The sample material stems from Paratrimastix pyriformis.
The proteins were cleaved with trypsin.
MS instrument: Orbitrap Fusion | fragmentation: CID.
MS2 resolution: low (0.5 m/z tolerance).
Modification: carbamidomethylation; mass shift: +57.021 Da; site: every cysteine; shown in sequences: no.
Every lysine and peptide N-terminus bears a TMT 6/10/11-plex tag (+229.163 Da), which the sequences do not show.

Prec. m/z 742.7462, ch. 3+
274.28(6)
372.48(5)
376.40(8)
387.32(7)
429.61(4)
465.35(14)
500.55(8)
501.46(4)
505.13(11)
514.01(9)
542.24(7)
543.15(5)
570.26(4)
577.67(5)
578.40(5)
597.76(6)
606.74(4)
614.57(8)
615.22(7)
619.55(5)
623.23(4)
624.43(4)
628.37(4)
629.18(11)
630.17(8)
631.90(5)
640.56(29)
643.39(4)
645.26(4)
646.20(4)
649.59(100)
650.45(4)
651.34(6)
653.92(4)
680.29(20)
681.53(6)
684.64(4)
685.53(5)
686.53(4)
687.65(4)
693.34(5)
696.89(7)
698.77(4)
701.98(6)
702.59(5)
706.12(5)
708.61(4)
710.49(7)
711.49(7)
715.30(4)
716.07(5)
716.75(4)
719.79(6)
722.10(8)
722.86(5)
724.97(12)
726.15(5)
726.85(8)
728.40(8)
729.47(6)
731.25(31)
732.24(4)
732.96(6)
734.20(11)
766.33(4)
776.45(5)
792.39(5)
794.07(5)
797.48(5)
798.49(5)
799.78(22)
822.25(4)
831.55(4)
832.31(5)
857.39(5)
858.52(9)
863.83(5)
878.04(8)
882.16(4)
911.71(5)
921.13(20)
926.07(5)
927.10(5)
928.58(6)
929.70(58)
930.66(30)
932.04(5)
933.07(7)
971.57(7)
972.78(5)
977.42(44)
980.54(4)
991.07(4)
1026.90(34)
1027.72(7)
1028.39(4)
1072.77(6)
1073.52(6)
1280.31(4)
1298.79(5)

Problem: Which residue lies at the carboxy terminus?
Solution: The residue is arginine (R).

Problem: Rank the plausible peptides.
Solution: ALSLEDAPGATDQVELLVR (near certain)

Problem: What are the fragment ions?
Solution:
| m/z | ion |
|---|---|
| 274.28 | y2 |
| 387.32 | y3 |
| 465.35 | b7²⁺ |
| 500.55 | y4 |
| 514.01 | b8²⁺ |
| 614.57 | b4 |
| 640.56 | y12-H2O²⁺ |
| 649.59 | y12²⁺ |
| 728.40 | y6 |
| 799.78 | b14²⁺ |
| 858.52 | b6 |
| 929.70 | b7 |
| 930.66 | b7 iso1 |
| 977.42 | b17²⁺ |
| 1026.90 | b18²⁺ or b8 |
| 1072.77 | y9 |

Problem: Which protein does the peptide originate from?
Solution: General transcription factor IIH subunit 4 (PAPYR_2887, A0ABQ8UTI2), residues 226 to 244.

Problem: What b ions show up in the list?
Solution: b4, b6, b7, b8, b14 and b17.

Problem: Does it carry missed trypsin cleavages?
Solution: Missed sites: 0.